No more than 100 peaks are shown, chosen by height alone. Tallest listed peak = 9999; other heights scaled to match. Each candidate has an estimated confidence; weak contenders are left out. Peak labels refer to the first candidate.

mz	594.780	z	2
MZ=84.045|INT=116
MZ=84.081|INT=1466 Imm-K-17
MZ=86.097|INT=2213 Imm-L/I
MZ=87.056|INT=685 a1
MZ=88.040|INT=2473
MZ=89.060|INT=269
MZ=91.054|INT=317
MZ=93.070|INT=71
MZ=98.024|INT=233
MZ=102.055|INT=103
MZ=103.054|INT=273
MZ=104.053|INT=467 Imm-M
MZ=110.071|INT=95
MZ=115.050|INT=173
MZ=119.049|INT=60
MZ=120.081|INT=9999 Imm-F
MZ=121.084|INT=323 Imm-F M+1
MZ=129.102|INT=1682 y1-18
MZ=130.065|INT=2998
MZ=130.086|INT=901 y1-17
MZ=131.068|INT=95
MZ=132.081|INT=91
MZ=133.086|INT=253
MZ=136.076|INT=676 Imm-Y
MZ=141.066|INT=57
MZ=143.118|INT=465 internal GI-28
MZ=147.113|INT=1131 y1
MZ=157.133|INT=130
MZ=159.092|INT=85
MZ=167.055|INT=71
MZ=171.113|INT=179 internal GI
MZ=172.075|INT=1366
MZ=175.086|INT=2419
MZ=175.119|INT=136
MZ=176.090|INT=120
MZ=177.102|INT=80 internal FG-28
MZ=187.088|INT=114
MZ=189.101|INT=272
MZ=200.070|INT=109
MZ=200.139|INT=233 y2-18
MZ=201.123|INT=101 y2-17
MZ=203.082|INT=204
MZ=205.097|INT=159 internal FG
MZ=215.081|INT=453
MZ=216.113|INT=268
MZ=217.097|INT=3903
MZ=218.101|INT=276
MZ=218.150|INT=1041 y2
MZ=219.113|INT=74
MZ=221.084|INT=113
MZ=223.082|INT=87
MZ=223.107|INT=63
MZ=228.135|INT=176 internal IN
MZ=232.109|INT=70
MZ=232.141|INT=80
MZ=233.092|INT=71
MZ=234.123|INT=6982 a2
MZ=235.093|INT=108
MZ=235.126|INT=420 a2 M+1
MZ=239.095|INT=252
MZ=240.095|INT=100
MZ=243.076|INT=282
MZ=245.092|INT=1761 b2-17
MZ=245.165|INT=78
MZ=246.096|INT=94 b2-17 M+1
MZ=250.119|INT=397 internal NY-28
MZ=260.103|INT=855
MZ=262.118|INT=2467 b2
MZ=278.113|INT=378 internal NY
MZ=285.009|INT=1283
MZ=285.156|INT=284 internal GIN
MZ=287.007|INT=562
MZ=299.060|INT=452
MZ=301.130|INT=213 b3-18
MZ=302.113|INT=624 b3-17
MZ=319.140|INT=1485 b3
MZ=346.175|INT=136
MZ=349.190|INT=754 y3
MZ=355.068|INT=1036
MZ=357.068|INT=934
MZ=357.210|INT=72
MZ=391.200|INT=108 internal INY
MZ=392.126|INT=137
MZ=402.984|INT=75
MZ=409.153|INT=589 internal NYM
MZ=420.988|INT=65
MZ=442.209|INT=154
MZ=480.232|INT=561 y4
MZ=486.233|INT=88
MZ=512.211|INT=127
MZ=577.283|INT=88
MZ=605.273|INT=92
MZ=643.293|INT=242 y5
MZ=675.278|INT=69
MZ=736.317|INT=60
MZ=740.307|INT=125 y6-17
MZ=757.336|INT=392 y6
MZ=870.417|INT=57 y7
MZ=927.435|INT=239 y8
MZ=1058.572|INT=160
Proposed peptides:
1) NFGINYMMAK: 99%
Chemical formula: C53H81N13O14S2
Monoisotopic mass: 1187.5467 Da
Share of listed intensity explained: 61%
Backbone bonds with an ion: 8 of 9
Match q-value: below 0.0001
Protein: Tyrosine--tRNA ligase (tyrS, A0A0B6ASW1)
Order taken from the database: N1-F2

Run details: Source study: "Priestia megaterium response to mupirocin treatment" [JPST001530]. The sample analysed here came from Priestia megaterium NBRC 15308 = ATCC 14581. Experimental condition: strain: NBRC 15308 (ATCC 14581). Protease used: trypsin. Instrument = Q Exactive.